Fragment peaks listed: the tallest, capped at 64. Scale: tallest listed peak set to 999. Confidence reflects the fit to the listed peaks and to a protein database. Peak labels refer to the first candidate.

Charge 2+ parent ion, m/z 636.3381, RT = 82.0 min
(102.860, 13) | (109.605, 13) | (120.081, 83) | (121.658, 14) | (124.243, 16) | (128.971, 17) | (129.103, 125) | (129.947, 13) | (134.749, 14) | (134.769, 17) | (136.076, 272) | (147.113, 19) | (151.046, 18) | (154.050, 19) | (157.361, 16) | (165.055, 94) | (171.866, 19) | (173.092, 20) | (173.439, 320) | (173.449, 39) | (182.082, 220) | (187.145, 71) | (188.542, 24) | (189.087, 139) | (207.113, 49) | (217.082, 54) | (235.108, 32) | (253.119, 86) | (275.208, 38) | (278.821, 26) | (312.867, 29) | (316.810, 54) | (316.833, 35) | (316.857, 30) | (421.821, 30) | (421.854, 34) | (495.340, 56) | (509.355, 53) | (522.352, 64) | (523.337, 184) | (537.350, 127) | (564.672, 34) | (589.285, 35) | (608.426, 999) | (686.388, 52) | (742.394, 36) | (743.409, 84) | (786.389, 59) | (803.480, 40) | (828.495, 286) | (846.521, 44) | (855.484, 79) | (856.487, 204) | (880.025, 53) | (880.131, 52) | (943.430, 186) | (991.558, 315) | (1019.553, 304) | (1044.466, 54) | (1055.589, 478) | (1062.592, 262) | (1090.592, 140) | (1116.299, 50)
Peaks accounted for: 182.082 y1 | 253.119 y2 | 742.394 y6 | 1055.589 y9 | 217.082 b2 | 686.388 b6 | 743.409 b7 | 856.487 b8 | 1019.553 b9 | 1090.592 b10 | 235.108 y2-H2O | 189.087 a2 | 828.495 a8 | 991.558 a9 | 1062.592 a10 | 136.076 immonium Y
Top candidate: SESLLRGIYAY
Match probability: 0.99
Mods: none | Calculated monoisotopic mass: 1270.6558 Da | Precursor mass error: +4.6 ppm | Intensity explained: 46% | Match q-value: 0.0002 | Taxon: Homo sapiens | Measured neutral mass: 1270.662 Da | Order taken from the database: S1-E2, S3-L5

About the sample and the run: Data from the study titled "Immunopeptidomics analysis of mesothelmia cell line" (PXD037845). Sample origin: Homo sapiens. The peptides were analyzed without enzymatic digestion. Spectra from Orbitrap Fusion.